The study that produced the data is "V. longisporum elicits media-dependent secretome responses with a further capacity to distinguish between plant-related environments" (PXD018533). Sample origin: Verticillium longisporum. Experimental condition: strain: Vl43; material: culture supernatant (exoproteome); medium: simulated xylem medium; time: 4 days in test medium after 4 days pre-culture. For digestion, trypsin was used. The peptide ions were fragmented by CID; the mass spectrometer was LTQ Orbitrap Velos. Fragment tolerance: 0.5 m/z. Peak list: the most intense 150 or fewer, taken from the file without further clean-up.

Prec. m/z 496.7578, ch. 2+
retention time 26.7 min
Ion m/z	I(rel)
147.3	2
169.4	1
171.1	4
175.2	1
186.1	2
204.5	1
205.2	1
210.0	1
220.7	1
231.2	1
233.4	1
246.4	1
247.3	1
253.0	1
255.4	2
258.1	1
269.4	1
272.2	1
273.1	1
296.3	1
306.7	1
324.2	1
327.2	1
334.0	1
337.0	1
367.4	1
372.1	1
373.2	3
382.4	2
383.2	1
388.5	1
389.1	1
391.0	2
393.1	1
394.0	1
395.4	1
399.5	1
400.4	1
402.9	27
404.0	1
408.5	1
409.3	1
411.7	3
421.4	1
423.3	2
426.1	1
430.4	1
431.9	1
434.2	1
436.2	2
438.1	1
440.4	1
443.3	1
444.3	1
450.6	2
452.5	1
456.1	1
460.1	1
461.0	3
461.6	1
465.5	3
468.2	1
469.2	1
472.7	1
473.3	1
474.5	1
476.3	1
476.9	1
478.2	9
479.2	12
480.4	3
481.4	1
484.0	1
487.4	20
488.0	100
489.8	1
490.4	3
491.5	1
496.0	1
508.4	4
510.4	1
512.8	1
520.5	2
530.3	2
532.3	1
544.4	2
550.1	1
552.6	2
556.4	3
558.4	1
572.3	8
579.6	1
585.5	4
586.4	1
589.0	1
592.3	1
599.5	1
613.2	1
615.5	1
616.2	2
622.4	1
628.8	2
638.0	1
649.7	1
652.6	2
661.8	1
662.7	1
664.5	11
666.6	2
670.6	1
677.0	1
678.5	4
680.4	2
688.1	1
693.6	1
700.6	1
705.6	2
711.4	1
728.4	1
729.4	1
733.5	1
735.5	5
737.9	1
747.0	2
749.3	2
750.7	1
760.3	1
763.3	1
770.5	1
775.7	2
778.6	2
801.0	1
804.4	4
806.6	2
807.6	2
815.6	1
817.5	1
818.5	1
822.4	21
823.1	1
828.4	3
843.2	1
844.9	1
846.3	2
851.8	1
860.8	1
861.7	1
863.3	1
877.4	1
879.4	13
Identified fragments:
488.0 → prec-18^2
402.9 → y6-18^2
822.4 → y6
879.4 → y7
572.3 → y4
735.5 → y5
804.4 → y6-18
171.1 → b2
828.4 → b7-18
411.7 → y6^2
556.4 → a5
846.3 → b7
Sequence: LGSYYYVK
P(correct): 0.99
Monoisotopic mass: 991.5015 Da | Explained intensity: 48% | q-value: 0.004 | Residues the ladder does not order: Y5-V7